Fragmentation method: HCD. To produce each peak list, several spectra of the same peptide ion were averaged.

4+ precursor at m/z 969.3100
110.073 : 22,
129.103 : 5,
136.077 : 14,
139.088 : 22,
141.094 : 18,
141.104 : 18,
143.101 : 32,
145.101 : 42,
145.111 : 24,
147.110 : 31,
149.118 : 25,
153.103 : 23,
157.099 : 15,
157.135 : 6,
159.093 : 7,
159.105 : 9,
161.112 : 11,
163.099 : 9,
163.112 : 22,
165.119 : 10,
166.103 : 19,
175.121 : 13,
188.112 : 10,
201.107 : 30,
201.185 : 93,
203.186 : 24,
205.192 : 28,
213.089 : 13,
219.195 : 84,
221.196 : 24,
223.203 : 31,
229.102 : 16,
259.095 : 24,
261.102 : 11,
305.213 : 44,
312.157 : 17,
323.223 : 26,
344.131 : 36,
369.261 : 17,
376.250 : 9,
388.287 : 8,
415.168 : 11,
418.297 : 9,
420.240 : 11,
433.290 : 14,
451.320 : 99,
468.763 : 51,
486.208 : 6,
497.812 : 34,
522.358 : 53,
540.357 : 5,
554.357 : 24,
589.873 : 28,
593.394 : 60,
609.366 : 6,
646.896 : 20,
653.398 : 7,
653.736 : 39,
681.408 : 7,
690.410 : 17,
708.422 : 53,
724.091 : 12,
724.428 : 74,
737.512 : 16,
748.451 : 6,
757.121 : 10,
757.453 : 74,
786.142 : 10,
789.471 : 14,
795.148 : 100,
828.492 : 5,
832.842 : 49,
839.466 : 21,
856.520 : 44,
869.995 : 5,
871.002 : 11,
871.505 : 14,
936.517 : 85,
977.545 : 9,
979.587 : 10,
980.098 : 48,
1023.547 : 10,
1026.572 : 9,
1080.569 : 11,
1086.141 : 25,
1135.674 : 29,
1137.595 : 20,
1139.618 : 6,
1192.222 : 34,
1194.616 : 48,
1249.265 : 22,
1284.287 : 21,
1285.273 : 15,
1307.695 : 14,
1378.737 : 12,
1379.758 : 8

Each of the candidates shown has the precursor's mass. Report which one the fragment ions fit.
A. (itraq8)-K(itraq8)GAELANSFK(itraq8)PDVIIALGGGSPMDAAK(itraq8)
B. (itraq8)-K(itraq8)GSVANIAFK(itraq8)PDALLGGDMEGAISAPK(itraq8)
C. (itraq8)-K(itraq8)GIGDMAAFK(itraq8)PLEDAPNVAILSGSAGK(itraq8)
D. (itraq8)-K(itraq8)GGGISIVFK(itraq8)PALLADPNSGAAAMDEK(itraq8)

Candidate A: (itraq8)-K(itraq8)GAELANSFK(itraq8)PDVIIALGGGSPMDAAK(itraq8).

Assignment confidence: 0.99
Identified fragments:
y1 451.32
y2 522.36
y3 593.39
y4 708.42
y5 839.47
y5 2+ 420.24
y6 936.52
y6 2+ 468.76
y7 1023.55
y8 1080.57
y9 1137.60
y10 1194.62
y11 1307.70
y12 1378.74
b1 737.51
b1 2+ 369.26
b3 2+ 433.29
b4 2+ 497.81
b5 2+ 554.36
b6 2+ 589.87
b7 2+ 646.90
b8 2+ 690.41
b10 2+ 980.10
b10 3+ 653.74
b12 2+ 1086.14
b12 3+ 724.43
b13 2+ 1135.67
b13 3+ 757.45
b14 2+ 1192.22
b14 3+ 795.15
b15 3+ 832.84
b16 2+ 1284.29
b16 3+ 856.52
b8-H2O 2+ 681.41
internal PM-CO 201.11
internal PD 213.09
internal PM 229.10
internal PDV 312.16
internal PMD 344.13
internal PMDA 415.17
internal PMDAA 486.21
internal PDVIIA 609.37
intact tag 305.21
y12 isotope 1379.76